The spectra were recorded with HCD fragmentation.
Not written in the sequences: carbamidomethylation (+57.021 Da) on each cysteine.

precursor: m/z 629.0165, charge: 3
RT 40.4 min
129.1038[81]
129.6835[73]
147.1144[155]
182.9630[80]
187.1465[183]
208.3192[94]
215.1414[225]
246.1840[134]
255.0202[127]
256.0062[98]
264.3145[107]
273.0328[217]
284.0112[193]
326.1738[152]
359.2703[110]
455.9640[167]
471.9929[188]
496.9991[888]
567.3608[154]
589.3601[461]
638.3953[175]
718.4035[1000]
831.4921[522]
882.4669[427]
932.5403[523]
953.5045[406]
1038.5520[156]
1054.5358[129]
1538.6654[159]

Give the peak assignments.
{"718.4035": "y_6", "932.5403": "y_8", "831.4921": "y_7", "589.3601": "y_5", "882.4669": "b_8", "953.5045": "b_9", "215.1414": "internal-TL", "187.1465": "internal-TL-CO", "638.3953": "b_6", "147.1144": "y_1", "567.3608": "b_5", "326.1738": "internal-PVE", "246.1840": "y_2", "359.2703": "y_3", "129.1038": "y_1-H2O"}

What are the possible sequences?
{"KPVEIAEDATLEETLVK": 0.99}

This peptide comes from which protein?
PIN2/TERF1-interacting telomerase inhibitor 1 (PINX1, Q96BK5), residues 304 to 320.

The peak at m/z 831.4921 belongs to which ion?
The signal at m/z 831.4921 is annotated y_7: the last 7 residues (LEETLVK), charge 1+.

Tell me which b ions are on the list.
b5, b6, b8 and b9.